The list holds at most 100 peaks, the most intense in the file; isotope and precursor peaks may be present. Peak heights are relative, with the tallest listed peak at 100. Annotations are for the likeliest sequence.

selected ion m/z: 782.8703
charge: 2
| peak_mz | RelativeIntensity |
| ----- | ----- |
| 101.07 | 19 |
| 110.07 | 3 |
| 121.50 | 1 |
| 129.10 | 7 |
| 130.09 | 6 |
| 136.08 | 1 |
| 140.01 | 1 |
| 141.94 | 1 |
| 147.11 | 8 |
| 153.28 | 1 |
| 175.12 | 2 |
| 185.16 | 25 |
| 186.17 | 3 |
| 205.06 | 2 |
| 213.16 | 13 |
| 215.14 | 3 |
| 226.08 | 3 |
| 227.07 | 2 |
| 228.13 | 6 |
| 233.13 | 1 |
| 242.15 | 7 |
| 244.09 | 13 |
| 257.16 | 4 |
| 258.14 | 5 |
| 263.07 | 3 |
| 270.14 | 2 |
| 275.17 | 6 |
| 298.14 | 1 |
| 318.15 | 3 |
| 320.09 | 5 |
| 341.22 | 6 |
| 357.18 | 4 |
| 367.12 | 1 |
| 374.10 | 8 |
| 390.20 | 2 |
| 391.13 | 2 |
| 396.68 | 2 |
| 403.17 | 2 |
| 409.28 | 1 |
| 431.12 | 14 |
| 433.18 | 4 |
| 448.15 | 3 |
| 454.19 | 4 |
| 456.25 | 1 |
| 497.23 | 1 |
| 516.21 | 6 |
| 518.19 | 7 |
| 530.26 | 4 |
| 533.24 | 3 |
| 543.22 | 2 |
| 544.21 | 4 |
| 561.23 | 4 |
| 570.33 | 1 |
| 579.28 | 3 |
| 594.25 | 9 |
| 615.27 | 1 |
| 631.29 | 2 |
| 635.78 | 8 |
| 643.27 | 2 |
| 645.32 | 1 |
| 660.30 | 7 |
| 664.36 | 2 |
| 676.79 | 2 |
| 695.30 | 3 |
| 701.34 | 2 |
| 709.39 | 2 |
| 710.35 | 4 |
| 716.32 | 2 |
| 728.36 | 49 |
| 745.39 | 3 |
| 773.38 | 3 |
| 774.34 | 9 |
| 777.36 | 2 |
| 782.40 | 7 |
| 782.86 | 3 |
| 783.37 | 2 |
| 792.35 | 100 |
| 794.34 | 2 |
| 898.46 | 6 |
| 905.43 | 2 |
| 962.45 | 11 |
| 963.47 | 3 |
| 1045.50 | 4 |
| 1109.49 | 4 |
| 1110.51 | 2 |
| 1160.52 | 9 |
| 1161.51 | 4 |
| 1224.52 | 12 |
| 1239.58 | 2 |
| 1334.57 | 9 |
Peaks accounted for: y1 +K 147.11 | y2 +Q 275.17 | y3 +D 390.20 | y5 +GM[Oxidation] 594.25 | y6 +T 695.30 | y7 +P 792.35 | y7(2+) 396.68 | y8 +L 905.43 | y9 +G 962.45 | y10 +M[Oxidation] 1109.49 | y11 +D 1224.52 | y12(2+) +Q 676.79 | b2 +VL 213.16 | b3 +Q 341.22 | b4 +D 456.25 | b6 +M[Oxidation]G 660.30 | b7 +L 773.38 | y1-H2O 129.10 | y1-NH3 130.09 | y2-H2O 257.16 | y2-NH3 258.14 | y5-CH4SO 530.26 | y7-CH4SO 728.36 | y7-H2O 774.34 | y9-CH4SO 898.46 | y11-CH4SO 1160.52 | y12-H2O 1334.57 | b6-NH3 643.27 | b7-CH4SO 709.39 | a2 185.16 | a7 745.39 | M[Oxidation]G internal 205.06 | LQ internal 242.15 | QD internal 244.09 | DM[Oxidation] internal 263.07 | M[Oxidation]GL internal 318.15 | DM[Oxidation]G internal 320.09 | LQD internal 357.18 | QDM[Oxidation] internal 391.13 | DM[Oxidation]GL internal 433.18 | QDM[Oxidation]G internal 448.15 | PTGM[Oxidation]D internal 518.19 | immonium Q 101.07 | a2 M+1 186.17
Top hit: VLQDM[Oxidation]GLPTGM[Oxidation]DQK
Estimated confidence: 99%
Competing matches: -
Mods: oxidation on M5 and oxidation on M11
Precursor mass error: -0.8 ppm
Share of listed intensity explained: 75%
Bonds covered: 11 of 13
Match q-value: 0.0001
Residues the ladder does not order: V1-L2, G10-M11

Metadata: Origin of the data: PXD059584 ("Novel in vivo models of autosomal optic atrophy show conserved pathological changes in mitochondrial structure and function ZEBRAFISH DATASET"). The sample is from Danio rerio. Conditions of this sample: material: larval heads. enzyme=trypsin. Acquired on Q Exactive. Note that fragments of known charge are reported as if singly charged.